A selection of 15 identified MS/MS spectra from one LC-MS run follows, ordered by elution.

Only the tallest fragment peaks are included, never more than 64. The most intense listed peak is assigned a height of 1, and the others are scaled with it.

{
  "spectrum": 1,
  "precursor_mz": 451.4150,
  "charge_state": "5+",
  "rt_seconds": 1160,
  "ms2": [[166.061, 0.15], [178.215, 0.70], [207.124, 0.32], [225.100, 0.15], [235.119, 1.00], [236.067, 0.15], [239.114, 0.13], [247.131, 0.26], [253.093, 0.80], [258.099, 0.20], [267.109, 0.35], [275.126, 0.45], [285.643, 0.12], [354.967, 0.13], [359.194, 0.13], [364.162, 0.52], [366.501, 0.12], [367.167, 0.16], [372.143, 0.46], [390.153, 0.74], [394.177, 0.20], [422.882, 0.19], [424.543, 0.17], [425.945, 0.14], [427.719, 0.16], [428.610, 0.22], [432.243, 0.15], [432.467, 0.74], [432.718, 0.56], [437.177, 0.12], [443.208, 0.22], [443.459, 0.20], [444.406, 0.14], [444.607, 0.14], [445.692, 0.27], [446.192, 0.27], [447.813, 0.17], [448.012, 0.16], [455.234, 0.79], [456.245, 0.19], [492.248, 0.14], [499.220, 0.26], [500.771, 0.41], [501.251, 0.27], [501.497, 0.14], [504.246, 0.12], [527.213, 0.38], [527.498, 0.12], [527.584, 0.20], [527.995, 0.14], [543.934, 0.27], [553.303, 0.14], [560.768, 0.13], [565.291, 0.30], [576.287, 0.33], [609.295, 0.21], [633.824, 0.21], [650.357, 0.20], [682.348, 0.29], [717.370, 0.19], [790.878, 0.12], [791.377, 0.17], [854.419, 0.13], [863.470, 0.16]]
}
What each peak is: 359.194 is y(3), 456.245 is y(4), 553.303 is y(5), 650.357 is y(6), 863.470 is y(8), 432.243 is y(8) 2+, 500.771 is y(9) 2+, 565.291 is y(10) 2+, 633.824 is y(11) 2+, 422.882 is y(11) 3+, 682.348 is y(12) 2+, 455.234 is y(12) 3+, 543.934 is y(14) 3+, 576.287 is y(15) 3+, 253.093 is b(2), 390.153 is b(3), 527.213 is b(4), 445.692 is b(7) 2+, 492.248 is y(9)-NH3 2+, 372.143 is b(3)-H2O, 225.100 is a(2), 499.220 is a(4), 447.813 is prec-H2O 5+, 448.012 is prec-NH3 5+, 207.124 is int. HP-CO, 235.119 is int. HP, 239.114 is int. HE-CO, 247.131 is int. HH-CO, 267.109 is int. HE, 275.126 is int. HH, 364.162 is int. PHE, 504.246 is int. PPPPD, 446.192 is b(7) 2+ iso1
Suggested sequence: DHHHPHEPHEHGRPPPPDK (near certain)
Chemical formula: C98H137N35O28
Share of listed intensity explained: 62%
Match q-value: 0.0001

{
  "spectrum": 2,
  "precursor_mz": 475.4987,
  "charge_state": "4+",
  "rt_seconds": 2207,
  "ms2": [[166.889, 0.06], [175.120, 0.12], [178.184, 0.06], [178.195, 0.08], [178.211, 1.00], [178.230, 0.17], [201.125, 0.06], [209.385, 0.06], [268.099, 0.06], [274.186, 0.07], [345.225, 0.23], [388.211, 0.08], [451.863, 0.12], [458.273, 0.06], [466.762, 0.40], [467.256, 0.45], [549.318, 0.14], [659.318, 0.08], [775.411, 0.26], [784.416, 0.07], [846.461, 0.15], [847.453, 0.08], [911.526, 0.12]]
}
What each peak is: 175.120 is y(1), 274.186 is y(2), 345.225 is y(3), 549.318 is y(5), 775.411 is y(7), 388.211 is y(7) 2+, 846.461 is y(8)
Suggested sequence: KGHESSADIKAPEGFAVR (very likely)
Chemical formula: C82H131N25O27
Share of listed intensity explained: 26%
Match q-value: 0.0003

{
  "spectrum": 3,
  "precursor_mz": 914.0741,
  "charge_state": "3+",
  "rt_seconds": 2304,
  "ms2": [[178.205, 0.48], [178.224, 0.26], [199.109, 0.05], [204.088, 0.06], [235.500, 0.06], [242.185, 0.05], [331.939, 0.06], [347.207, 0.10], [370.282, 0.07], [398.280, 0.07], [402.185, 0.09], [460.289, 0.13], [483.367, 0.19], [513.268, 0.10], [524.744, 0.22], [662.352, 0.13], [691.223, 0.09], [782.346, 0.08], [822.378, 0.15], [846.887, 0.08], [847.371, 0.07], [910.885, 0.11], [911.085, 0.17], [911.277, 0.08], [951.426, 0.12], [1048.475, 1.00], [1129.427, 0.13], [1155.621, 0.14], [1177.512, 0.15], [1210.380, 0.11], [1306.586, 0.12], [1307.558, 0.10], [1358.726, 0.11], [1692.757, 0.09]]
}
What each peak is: 347.207 is y(3), 460.289 is y(4), 662.352 is y(6), 822.378 is y(7), 951.426 is y(8), 1048.475 is y(9), 524.744 is y(9) 2+, 1177.512 is y(10), 1129.427 is y(19) 2+, 242.185 is b(2), 370.282 is b(3), 483.367 is b(4), 782.346 is b(13) 2+, 1692.757 is b(14), 846.887 is b(14) 2+, 691.223 is int. PGTC[Carbamidomethyl]C[Carbamidomethyl]D
Suggested sequence: IKKIPGTC[Carbamidomethyl]C[Carbamidomethyl]DTC[Carbamidomethyl]EEPEC[Carbamidomethyl]SDITAR (very likely)
Chemical formula: C109H182N32O42S4
Share of listed intensity explained: 55%
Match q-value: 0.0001

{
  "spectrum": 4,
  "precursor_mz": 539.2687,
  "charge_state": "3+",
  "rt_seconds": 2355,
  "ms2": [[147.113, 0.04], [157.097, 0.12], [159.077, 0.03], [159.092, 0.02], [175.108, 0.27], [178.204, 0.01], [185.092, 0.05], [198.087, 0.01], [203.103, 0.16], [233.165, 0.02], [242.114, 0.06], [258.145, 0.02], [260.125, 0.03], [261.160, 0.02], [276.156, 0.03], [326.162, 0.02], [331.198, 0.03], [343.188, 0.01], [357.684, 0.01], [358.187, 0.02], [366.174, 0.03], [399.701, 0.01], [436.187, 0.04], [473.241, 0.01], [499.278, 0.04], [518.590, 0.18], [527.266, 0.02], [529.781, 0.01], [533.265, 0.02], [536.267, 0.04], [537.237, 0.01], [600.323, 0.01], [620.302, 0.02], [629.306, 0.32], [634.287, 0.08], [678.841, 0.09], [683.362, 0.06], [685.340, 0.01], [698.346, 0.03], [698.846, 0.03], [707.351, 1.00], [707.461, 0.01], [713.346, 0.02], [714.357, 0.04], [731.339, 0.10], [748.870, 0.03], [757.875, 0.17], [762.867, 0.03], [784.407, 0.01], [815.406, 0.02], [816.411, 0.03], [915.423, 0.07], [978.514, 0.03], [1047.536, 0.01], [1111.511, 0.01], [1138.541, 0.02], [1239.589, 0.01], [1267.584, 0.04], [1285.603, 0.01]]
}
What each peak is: 147.113 is y(1), 276.156 is y(2), 436.187 is y(3), 537.237 is y(4), 634.287 is y(5), 731.339 is y(6), 366.174 is y(6) 2+, 915.423 is y(8), 536.267 is y(9) 2+, 629.306 is y(10) 2+, 678.841 is y(11) 2+, 707.351 is y(12) 2+, 757.875 is y(13) 2+, 203.103 is b(2), 260.125 is b(3), 258.145 is y(2)-H2O, 1239.589 is y(10)-H2O, 620.302 is y(10)-H2O 2+, 698.346 is y(12)-H2O 2+, 748.870 is y(13)-H2O 2+, 185.092 is b(2)-H2O, 242.114 is b(3)-H2O, 527.266 is b(5)-H2O, 683.362 is b(6)-H2O, 175.108 is a(2), 533.265 is prec-H2O 3+, 157.097 is int. GV, 159.077 is int. TG, 343.188 is int. WR, 499.278 is int. GVWR, 159.092 is Imm-W, 698.846 is y(12)-H2O 2+ iso1
Suggested sequence: TTGVWRPSPPTC[Carbamidomethyl]EK (near certain)
Chemical formula: C70H110N20O22S
Share of listed intensity explained: 82%
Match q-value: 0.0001

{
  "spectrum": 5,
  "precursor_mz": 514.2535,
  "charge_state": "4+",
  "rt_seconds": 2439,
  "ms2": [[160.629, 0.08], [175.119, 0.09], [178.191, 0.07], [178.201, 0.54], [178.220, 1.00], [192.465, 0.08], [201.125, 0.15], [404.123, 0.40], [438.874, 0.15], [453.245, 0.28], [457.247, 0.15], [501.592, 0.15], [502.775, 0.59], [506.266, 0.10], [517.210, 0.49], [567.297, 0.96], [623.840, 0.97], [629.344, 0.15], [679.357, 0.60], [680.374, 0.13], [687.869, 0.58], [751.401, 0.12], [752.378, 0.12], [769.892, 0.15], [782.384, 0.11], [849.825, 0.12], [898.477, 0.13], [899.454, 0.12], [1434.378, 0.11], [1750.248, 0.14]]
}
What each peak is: 175.119 is y(1), 502.775 is y(8) 2+, 567.297 is y(9) 2+, 623.840 is y(10) 2+, 687.869 is y(11) 2+, 404.123 is b(3), 517.210 is b(4), 679.357 is y(11)-NH3 2+
Suggested sequence: C[Carbamidomethyl]QDLYQLEGNKRITC[Carbamidomethyl]R (very likely)
Chemical formula: C84H140N28O28S2
Share of listed intensity explained: 53%
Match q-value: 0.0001

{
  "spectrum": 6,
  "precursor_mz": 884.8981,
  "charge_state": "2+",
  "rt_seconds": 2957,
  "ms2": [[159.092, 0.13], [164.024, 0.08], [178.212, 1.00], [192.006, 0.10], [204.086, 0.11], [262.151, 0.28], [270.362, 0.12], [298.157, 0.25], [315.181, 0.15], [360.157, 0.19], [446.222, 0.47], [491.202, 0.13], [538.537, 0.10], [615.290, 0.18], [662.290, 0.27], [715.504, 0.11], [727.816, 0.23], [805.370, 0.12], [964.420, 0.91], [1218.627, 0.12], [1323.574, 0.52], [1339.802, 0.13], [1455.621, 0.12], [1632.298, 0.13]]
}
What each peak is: 262.151 is y(2), 615.290 is y(5), 964.420 is y(8), 1323.574 is y(11), 662.290 is y(11) 2+, 727.816 is y(12) 2+, 315.181 is b(2), 446.222 is b(3), 805.370 is b(6), 360.157 is y(3)-NH3, 298.157 is b(2)-NH3, 491.202 is int. HDTH, 159.092 is Imm-W
Suggested sequence: WKMPFDPHDTHDSR (very likely)
Chemical formula: C78H109N23O23S
Share of listed intensity explained: 64%
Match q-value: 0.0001

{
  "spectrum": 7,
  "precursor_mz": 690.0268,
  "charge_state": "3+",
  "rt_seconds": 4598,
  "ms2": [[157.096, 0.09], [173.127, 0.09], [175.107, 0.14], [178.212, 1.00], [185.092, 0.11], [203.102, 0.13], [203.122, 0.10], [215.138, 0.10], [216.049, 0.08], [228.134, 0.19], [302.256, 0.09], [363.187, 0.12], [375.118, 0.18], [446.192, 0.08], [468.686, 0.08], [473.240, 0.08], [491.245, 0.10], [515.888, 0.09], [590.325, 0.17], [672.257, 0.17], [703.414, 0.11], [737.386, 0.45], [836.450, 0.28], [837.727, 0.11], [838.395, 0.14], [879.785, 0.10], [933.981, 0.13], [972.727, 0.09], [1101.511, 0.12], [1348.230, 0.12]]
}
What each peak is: 363.187 is y(3), 491.245 is y(4), 737.386 is y(6), 836.450 is y(7), 203.102 is b(2), 473.240 is y(4)-H2O, 185.092 is b(2)-H2O, 175.107 is a(2)
Suggested sequence: TTVMVKNEESLVFVQTDK (very likely)
Chemical formula: C90H150N22O31S
Share of listed intensity explained: 29%
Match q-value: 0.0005

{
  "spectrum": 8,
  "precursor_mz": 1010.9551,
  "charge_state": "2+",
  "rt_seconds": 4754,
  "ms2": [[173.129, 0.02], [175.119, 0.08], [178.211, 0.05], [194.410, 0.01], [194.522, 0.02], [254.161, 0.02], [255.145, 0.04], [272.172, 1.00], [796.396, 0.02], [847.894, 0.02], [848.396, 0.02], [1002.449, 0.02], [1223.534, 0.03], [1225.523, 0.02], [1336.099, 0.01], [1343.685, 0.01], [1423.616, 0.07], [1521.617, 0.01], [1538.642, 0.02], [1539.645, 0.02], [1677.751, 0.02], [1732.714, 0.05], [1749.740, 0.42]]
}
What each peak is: 175.119 is y(1), 272.172 is y(2), 1225.523 is y(9), 847.894 is y(13) 2+, 796.396 is b(7), 1749.740 is b(14), 254.161 is y(2)-H2O, 255.145 is y(2)-NH3, 1677.751 is y(13)-NH3, 1732.714 is b(14)-NH3, 1002.449 is prec-NH3 2+, 848.396 is y(13) 2+ iso1
Suggested sequence: NPDAEIRPWC[Carbamidomethyl]YTMDPR (very likely)
Chemical formula: C87H129N25O27S2
Share of listed intensity explained: 86%
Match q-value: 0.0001

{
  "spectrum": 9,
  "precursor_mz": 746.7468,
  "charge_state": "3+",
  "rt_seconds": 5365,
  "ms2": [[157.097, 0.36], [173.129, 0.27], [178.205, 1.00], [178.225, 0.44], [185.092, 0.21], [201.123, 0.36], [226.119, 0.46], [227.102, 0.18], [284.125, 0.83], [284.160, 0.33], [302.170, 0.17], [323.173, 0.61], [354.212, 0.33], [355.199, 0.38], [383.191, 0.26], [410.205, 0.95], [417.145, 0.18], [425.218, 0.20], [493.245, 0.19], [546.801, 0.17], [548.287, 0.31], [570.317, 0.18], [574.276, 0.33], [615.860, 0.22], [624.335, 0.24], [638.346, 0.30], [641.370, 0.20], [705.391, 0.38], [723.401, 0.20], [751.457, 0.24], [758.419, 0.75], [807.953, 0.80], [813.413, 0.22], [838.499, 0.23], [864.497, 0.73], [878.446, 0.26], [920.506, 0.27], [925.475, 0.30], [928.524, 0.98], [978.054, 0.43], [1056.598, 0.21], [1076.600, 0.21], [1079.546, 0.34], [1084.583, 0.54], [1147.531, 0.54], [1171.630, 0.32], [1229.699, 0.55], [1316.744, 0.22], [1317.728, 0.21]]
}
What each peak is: 705.391 is y(6), 1229.699 is y(10), 1316.744 is y(11), 758.419 is y(13) 2+, 807.953 is y(14) 2+, 864.497 is y(15) 2+, 928.524 is y(16) 2+, 978.054 is y(17) 2+, 284.125 is b(3), 383.191 is b(4), 624.335 is b(6), 723.401 is b(7), 493.245 is b(5)-H2O, 355.199 is a(4)
Suggested sequence: GPEVQLVAQSPWLKDSLSRK (very likely)
Chemical formula: C100H164N28O30
Share of listed intensity explained: 37%
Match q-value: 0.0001

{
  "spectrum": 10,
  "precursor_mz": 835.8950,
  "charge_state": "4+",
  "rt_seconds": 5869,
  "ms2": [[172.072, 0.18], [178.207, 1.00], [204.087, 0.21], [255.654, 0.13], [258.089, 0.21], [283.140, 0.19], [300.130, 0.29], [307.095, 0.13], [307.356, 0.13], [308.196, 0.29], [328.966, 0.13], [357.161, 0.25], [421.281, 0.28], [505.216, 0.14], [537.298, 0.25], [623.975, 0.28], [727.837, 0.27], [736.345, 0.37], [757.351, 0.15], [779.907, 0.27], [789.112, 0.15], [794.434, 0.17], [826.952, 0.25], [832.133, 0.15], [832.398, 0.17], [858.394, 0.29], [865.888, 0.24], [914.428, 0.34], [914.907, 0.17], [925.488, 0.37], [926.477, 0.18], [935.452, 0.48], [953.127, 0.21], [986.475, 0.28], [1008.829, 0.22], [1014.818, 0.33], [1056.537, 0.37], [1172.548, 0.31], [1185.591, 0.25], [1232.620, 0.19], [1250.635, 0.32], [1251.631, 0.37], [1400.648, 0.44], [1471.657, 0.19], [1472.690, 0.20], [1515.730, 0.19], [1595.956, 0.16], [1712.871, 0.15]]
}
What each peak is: 537.298 is y(4), 794.434 is y(6), 925.488 is y(7), 1056.537 is y(8), 1400.648 is y(11), 935.452 is y(15) 2+, 623.975 is y(15) 3+, 172.072 is b(2), 300.130 is b(3), 858.394 is b(7), 1471.657 is b(12), 736.345 is b(12) 2+, 914.428 is b(15) 2+, 727.837 is b(12)-NH3 2+, 357.161 is int. PC[Carbamidomethyl]V
Suggested sequence: NGQWSERPKC[Carbamidomethyl]LDPC[Carbamidomethyl]VISQEMMEKYNIK (very likely)
Chemical formula: C142H226N40O45S4
Share of listed intensity explained: 37%
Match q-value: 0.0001

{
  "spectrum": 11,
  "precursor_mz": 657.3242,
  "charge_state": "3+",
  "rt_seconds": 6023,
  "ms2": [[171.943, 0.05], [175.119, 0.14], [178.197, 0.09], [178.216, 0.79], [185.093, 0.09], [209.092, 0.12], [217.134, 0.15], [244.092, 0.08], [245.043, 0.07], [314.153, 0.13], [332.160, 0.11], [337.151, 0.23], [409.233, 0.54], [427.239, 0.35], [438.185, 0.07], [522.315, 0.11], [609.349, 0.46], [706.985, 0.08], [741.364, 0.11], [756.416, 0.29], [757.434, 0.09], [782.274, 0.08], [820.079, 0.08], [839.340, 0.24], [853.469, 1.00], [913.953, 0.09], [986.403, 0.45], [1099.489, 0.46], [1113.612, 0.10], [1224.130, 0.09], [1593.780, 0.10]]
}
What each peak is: 175.119 is y(1), 409.233 is y(3), 522.315 is y(4), 609.349 is y(5), 756.416 is y(6), 853.469 is y(7), 427.239 is y(7) 2+, 1113.612 is y(9), 209.092 is b(2)-H2O, 337.151 is b(3)-H2O, 839.340 is b(7)-H2O, 986.403 is b(8)-H2O, 1099.489 is b(9)-H2O, 244.092 is int. QD, 314.153 is int. PFS-H2O, 332.160 is int. PFS
Suggested sequence: EPQDSYHFLPFSLPHR (very likely)
Chemical formula: C92H128N24O25
Share of listed intensity explained: 70%
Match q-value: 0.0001

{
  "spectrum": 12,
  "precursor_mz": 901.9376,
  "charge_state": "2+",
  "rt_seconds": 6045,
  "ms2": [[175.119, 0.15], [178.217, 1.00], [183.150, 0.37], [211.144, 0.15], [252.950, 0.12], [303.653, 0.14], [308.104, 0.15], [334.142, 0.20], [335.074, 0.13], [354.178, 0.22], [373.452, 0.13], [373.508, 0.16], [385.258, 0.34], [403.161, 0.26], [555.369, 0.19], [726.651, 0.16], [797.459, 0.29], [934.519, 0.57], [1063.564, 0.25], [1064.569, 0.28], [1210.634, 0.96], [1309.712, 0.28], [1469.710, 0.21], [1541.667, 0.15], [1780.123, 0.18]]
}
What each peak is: 175.119 is y(1), 385.258 is y(3), 555.369 is y(5), 797.459 is y(7), 934.519 is y(8), 1063.564 is y(9), 1210.634 is y(10), 1309.712 is y(11), 1469.710 is y(12), 334.142 is b(3), 183.150 is int. LP-CO, 211.144 is int. LP, 1064.569 is y(9) iso1
Suggested sequence: DAFC[Carbamidomethyl]VFEHNQGLPLR (near certain)
Chemical formula: C80H119N23O23S
Share of listed intensity explained: 60%
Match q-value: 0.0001

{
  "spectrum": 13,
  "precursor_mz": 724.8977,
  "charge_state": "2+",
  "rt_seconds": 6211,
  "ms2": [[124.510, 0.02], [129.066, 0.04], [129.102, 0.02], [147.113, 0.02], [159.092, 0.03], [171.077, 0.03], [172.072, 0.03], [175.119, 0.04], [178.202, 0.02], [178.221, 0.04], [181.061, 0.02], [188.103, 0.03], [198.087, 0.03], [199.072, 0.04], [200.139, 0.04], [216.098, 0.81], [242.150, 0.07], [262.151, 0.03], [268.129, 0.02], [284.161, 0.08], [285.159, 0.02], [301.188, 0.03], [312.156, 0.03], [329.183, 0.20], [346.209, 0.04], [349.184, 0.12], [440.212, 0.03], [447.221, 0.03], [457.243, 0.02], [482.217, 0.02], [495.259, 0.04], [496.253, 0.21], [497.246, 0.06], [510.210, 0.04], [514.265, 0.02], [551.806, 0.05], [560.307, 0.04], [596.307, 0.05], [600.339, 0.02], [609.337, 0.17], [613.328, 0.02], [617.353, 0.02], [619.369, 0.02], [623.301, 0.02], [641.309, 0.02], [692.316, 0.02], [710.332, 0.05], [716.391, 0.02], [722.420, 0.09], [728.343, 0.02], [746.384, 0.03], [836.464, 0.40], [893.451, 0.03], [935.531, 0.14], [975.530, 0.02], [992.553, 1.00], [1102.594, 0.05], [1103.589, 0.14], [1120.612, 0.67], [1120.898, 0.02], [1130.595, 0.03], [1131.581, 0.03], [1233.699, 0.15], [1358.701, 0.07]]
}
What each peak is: 175.119 is y(1), 262.151 is y(2), 349.184 is y(3), 496.253 is y(4), 609.337 is y(5), 722.420 is y(6), 836.464 is y(7), 935.531 is y(8), 992.553 is y(9), 1120.612 is y(10), 1233.699 is y(11), 617.353 is y(11) 2+, 216.098 is b(2), 329.183 is b(3), 457.243 is b(4), 514.265 is b(5), 613.328 is b(6), 975.530 is y(9)-NH3, 1102.594 is y(10)-H2O, 1103.589 is y(10)-NH3, 551.806 is y(10)-H2O 2+, 198.087 is b(2)-H2O, 199.072 is b(2)-NH3, 312.156 is b(3)-NH3, 440.212 is b(4)-NH3, 596.307 is b(6)-NH3, 188.103 is a(2), 301.188 is a(3), 716.391 is prec-NH3 2+, 242.150 is int. IQ
Suggested sequence: TNIQGVNLLFSSR (near certain)
Chemical formula: C63H105N19O20
Share of listed intensity explained: 81%
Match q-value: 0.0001

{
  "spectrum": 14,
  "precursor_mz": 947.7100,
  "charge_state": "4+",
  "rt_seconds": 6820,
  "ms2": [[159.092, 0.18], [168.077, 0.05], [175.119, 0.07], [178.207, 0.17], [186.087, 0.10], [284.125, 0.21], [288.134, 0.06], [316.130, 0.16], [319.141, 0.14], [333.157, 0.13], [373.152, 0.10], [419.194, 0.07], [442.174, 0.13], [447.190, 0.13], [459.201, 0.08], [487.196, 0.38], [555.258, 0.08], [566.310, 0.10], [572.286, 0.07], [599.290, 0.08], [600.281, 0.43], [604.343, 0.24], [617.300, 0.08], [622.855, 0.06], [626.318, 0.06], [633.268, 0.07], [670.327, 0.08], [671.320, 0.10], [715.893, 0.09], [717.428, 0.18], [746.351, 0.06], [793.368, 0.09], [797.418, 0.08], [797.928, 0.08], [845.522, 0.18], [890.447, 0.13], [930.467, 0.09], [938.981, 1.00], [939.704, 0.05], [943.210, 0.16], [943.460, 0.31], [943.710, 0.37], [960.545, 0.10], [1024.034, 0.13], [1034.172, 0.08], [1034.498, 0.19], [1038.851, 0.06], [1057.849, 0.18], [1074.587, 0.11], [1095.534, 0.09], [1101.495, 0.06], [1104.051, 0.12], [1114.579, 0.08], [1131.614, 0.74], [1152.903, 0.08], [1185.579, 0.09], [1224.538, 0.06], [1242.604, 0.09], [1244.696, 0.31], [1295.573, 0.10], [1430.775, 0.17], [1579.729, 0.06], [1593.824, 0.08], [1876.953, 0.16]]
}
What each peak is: 175.119 is y(1), 604.343 is y(5), 717.428 is y(6), 845.522 is y(7), 960.545 is y(8), 1074.587 is y(9), 1131.614 is y(10), 566.310 is y(10) 2+, 1244.696 is y(11), 622.855 is y(11) 2+, 1430.775 is y(12), 715.893 is y(12) 2+, 1593.824 is y(13), 797.418 is y(13) 2+, 890.447 is y(15) 2+, 1876.953 is y(16), 938.981 is y(16) 2+, 626.318 is y(16) 3+, 1024.034 is y(18) 2+, 1104.051 is y(19) 2+, 1185.579 is y(20) 2+, 1242.604 is y(21) 2+, 1034.172 is y(27) 3+, 1057.849 is y(28) 3+, 1095.534 is y(29) 3+, 186.087 is b(2), 333.157 is b(3), 617.300 is b(6), 1114.579 is y(10)-NH3, 930.467 is y(16)-NH3 2+, 168.077 is b(2)-H2O, 316.130 is b(3)-NH3, 373.152 is b(4)-NH3, 487.196 is b(5)-NH3, 599.290 is b(6)-H2O, 600.281 is b(6)-NH3, 670.327 is b(7)-H2O, 671.320 is b(7)-NH3, 1101.495 is b(11)-H2O, 943.210 is prec-H2O 4+, 943.460 is prec-NH3 4+, 284.125 is int. PGE, 319.141 is int. FGN, 447.190 is int. PGEY, 633.268 is int. PGEYW, 746.351 is int. PGEYWL, 159.092 is Imm-W, 943.710 is prec-NH3 4+ iso1, 1034.498 is y(27) 3+ iso1
Suggested sequence: QGFGNIATNTDGKNYC[Carbamidomethyl]GLPGEYWLGNDKISQLTR (near certain)
Chemical formula: C165H251N47O54S
Share of listed intensity explained: 87%
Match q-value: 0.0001

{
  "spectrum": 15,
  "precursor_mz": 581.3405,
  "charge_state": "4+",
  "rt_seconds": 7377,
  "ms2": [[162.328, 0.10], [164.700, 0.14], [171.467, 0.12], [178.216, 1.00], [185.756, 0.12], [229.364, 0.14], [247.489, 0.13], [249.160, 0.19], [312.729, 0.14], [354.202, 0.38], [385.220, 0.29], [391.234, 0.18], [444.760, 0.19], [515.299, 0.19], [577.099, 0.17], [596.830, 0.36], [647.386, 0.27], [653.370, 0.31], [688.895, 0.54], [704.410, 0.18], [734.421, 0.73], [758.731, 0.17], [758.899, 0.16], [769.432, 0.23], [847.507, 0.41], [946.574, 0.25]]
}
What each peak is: 391.234 is y(3), 647.386 is y(5), 734.421 is y(6), 847.507 is y(7), 946.574 is y(8), 769.432 is b(7), 385.220 is b(7) 2+, 515.299 is b(9) 2+, 596.830 is b(10) 2+, 653.370 is b(11) 2+, 688.895 is b(12) 2+
Suggested sequence: FGTKVVHFIYIAVLSQKFPK (very likely)
Chemical formula: C115H176N26O25
Share of listed intensity explained: 53%
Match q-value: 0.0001

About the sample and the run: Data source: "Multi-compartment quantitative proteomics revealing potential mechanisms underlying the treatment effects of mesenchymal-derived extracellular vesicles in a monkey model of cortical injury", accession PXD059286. The sample under study is from Macaca mulatta. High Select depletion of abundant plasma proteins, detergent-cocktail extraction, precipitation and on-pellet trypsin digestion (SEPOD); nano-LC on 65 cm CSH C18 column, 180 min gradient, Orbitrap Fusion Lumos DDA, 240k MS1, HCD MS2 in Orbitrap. Sample details: material: depleted plasma; health: cortical injury of primary motor cortex; time: 14 days after injury (before second infusion). Protease used: trypsin. The spectra come from Orbitrap Fusion Lumos, and fragmentation was by HCD.